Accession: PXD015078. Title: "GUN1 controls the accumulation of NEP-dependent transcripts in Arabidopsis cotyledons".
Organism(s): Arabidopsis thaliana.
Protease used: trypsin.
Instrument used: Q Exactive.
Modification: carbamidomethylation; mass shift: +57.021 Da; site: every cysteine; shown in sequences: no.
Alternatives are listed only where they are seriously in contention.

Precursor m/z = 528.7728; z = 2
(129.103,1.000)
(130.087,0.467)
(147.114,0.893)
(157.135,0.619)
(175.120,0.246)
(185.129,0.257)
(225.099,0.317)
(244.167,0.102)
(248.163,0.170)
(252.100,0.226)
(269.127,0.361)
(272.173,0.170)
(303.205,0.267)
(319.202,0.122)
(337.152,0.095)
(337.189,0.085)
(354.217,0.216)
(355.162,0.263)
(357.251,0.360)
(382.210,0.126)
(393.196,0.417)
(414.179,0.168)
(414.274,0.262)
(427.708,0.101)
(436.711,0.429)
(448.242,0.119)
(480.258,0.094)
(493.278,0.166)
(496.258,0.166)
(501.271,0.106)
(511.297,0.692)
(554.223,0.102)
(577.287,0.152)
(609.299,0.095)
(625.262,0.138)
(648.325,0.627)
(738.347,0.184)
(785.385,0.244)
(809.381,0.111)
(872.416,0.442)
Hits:
  ALSHAEEATK (confidence 0.99)
PTMs: none
Molecular formula: C44H73N13O17
Monoisotopic mass: 1055.5247 Da
Mass error: +6.0 ppm
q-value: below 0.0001
Order not shown by the fragments: A1-L2
Peak identities: y1 = 147.114, y2 = 248.163, y3 = 319.202, y4 = 448.242, y5 = 577.287, y6 = 648.325, y7 = 785.385, y7^2+ = 393.196, y8 = 872.416, y8^2+ = 436.711, b2 = 185.129, b5 = 480.258, b6 = 609.299, b7 = 738.347, b8 = 809.381, y1-18 = 129.103, y1-17 = 130.087, y8-18^2+ = 427.708, a2 = 157.135, a3 = 244.167, internal SH = 225.099